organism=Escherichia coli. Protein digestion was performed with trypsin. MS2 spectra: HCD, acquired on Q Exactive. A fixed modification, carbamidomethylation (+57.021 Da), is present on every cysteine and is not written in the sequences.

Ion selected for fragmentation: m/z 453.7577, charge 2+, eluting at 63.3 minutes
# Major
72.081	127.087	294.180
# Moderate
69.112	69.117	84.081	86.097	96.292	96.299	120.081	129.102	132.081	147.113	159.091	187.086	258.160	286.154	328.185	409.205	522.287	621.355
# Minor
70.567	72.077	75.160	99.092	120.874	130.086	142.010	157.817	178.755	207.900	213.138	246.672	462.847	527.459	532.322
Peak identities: 147.11 is y1+, 294.18 is y2+, 409.21 is y3+, 522.29 is y4+, 621.36 is y5+, 286.15 is b2+, 129.10 is y1-H2O+, 130.09 is y1-NH3+, 258.16 is a2+, 328.19 is int VLD, 72.08 is V immonium, 84.08 is K-NH3 immonium, 86.10 is L/I immonium, 120.08 is F immonium, 159.09 is W immonium
Call: VWVLDFK
Conf.: confident
Modified residues: none | Elemental formula: C46H67N9O10 | Matched intensity: 60% | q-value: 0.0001 | Species: Escherichia coli | Precursor neutral mass: 905.501 Da | Stretches of unproven order: V1-W2